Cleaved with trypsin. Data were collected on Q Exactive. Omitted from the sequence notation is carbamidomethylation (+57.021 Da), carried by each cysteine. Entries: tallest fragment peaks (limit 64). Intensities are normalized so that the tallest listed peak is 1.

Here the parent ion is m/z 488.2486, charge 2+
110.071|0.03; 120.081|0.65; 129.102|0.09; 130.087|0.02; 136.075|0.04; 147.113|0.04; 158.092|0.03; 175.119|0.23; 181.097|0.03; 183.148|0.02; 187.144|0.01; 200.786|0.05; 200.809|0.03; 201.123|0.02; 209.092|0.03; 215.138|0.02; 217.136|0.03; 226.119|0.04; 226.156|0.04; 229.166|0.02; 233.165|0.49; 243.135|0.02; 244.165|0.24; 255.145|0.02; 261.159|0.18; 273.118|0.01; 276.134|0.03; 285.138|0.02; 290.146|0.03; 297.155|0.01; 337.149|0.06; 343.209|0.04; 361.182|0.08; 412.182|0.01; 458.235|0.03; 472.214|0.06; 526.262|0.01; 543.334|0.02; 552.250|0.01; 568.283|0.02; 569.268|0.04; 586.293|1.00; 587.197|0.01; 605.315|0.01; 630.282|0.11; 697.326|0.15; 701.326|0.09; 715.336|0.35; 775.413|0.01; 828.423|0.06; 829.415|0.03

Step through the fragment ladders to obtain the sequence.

The precursor m/z of 488.2486 at charge 2+ translates to a neutral mass of 974.483 Da.

y ladder as read from the C-terminus, with water plus a proton (19.018) as the base:
y1 175.119: +156.101 = R
y2 290.146: +115.027 = D
y3 361.182: +71.036 = A
y5 586.293: +225.111 = a mass that would fit P + Q
y6 715.336: +129.043 = E
y7 828.423: +113.087 = L/I
Beyond the last y ion, up to the whole peptide (MH+): 147.07 = F

Combined: FLE<225.111>ADR. These steps give only the mass of each gap. Any L could be I.

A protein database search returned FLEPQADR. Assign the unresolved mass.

225.111: PQ, 225.111 by calculation
Its calculated mass is 974.482 Da, and the precursor gives 974.483.

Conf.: 99%
Peak identities: 120.08: immonium F, 158.09: y1-NH3, 175.12: y1, 215.14: int(LE-CO), 226.12: int(PQ), 233.17: a2, 243.14: int(LE), 261.16: b2, 273.12: y2-NH3, 285.14: y5-NH3++, 290.15: y2, 297.16: int(PQA), 361.18: y3, 412.18: int(PQAD), 472.21: y4-NH3, 568.28: y5-H2O, 569.27: y5-NH3, 586.29: y5, 697.33: y6-H2O, 715.34: y6, 828.42: y7